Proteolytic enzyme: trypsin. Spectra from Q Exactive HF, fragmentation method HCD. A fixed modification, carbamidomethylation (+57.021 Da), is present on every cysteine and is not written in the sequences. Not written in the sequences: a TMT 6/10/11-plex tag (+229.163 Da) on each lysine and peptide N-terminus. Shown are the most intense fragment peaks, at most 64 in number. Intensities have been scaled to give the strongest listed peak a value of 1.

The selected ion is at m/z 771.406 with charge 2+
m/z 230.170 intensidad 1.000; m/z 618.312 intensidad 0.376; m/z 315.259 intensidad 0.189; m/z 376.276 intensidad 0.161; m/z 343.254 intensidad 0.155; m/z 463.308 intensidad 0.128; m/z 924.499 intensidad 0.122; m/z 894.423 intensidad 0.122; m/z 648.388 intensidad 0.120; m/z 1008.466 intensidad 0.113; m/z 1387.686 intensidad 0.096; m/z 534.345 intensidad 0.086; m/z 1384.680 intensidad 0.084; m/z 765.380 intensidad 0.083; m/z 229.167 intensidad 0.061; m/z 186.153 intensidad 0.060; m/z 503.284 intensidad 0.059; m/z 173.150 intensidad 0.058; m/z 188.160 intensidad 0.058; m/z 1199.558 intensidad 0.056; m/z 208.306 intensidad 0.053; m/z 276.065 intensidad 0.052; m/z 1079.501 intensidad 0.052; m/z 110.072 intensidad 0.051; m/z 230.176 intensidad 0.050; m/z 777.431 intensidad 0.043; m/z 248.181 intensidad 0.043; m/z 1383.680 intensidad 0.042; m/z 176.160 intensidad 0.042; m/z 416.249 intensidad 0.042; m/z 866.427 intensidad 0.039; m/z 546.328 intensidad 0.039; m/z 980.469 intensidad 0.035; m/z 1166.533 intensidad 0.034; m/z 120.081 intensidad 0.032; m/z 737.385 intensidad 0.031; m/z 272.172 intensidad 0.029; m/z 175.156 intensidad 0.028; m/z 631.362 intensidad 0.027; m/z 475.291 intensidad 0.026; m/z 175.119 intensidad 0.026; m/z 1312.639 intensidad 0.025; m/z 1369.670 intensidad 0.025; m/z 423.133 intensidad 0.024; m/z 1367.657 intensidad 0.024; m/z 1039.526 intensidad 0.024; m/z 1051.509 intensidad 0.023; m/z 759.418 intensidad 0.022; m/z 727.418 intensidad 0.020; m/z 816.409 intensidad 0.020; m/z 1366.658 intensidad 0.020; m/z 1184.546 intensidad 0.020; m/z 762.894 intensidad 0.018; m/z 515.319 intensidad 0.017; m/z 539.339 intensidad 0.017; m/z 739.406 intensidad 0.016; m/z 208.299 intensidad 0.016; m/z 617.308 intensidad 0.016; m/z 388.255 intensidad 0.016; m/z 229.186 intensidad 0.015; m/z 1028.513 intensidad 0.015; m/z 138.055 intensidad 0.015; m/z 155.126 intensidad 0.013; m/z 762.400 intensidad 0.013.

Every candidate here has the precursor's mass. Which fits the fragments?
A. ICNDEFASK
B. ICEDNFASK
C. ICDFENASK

C, that is, ICDFENASK. Per candidate, the matched b and y ions number 10 for A, 10 for B and 16 for C.

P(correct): 0.99
Assigned peaks:
ion	m/z
Imm-F	120.081
whole tag	230.170
CD internal	276.065
a1+	315.259
b1+	343.254
y1+	376.276
CDF internal	423.133
y2+	463.308
a2+	475.291
b2+	503.284
y3+	534.345
b3+	618.312
y4-NH3+	631.362
y4+	648.388
a4+	737.385
y5-H2O+	759.418
precursor-H2O++	762.400
precursor-NH3++	762.894
b4+	765.380
y5+	777.431
a5+	866.427
b5+	894.423
y6+	924.499
a6+	980.469
b6+	1008.466
y7+	1039.526
a7+	1051.509
b7+	1079.501
b8+	1166.533
y8+	1199.558